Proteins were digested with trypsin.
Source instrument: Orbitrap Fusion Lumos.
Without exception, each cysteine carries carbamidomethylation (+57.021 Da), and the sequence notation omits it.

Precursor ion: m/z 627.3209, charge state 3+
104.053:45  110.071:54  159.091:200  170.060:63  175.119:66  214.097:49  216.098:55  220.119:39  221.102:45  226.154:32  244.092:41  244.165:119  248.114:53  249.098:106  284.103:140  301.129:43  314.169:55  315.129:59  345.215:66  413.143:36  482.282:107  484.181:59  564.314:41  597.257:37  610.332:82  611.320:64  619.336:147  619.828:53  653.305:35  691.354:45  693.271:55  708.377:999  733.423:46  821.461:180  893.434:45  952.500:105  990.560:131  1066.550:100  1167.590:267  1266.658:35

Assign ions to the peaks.
104.053 = Imm-M, 110.071 = Imm-H, 159.091 = Imm-W, 175.119 = y1, 216.098 = internal-TN, 244.092 = internal-NE, 284.103 = b2-NH3, 301.129 = b2, 314.169 = internal-EAL, 315.129 = internal-NEA, 413.143 = b3-NH3, 482.282 = y4, 484.181 = b4-NH3, 611.320 = y5, 691.354 = y6-NH3, 708.377 = y6, 821.461 = y7, 952.500 = y8, 1066.550 = y9, 1167.590 = y10, 1266.658 = y11

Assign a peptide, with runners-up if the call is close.
- WNEALVTNMLPEHVAR (confidence 99%)

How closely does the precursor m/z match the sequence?
The computed m/z is 627.3210; the error is therefore -0.1 ppm.

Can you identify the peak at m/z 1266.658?
m/z 1266.658 is due to y11, that is, the last 11 residues (VTNMLPEHVAR), charge 1+.

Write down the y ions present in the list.
y1, y4, y5, y6, y7, y8, y9, y10 and y11.

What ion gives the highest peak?
That's y6 at m/z 708.377, in other words the last 6 residues (PEHVAR), charge 1+.